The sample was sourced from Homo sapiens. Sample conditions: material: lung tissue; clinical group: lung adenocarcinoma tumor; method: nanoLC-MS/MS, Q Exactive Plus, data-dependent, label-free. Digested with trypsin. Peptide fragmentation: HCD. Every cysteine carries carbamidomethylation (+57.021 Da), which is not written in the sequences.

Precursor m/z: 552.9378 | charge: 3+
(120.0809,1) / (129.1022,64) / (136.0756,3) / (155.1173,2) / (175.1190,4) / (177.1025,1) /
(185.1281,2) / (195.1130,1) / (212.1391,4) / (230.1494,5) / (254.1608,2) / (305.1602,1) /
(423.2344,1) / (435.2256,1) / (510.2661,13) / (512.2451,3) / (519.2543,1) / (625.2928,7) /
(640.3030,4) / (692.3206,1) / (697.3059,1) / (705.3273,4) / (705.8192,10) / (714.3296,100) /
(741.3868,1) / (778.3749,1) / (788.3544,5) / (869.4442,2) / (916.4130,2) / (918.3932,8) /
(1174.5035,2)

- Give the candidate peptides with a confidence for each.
  TKPREEQYN[Deamidated]STFR [very high, 99%]

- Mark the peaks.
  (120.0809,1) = Imm-F / (129.1022,64) = ? / (136.0756,3) = Imm-Y / (155.1173,2) = ? / (175.1190,4) = y1 / (177.1025,1) = ? /
(185.1281,2) = ? / (195.1130,1) = ? / (212.1391,4) = b2-18 / (230.1494,5) = b2 / (254.1608,2) = int(PR) / (305.1602,1) = y2-17 /
(423.2344,1) = y3 / (435.2256,1) = b7^2 / (510.2661,13) = y4 / (512.2451,3) = int(PREE) / (519.2543,1) = y12^3 / (625.2928,7) = y5 /
(640.3030,4) = int(PREEQ) / (692.3206,1) = ? / (697.3059,1) = ? / (705.3273,4) = y11-18^2 / (705.8192,10) = y11-17^2 / (714.3296,100) = y11^2 /
(741.3868,1) = b6 / (778.3749,1) = y12^2 / (788.3544,5) = y6 / (869.4442,2) = b7 / (916.4130,2) = y7 / (918.3932,8) = ? /
(1174.5035,2) = y9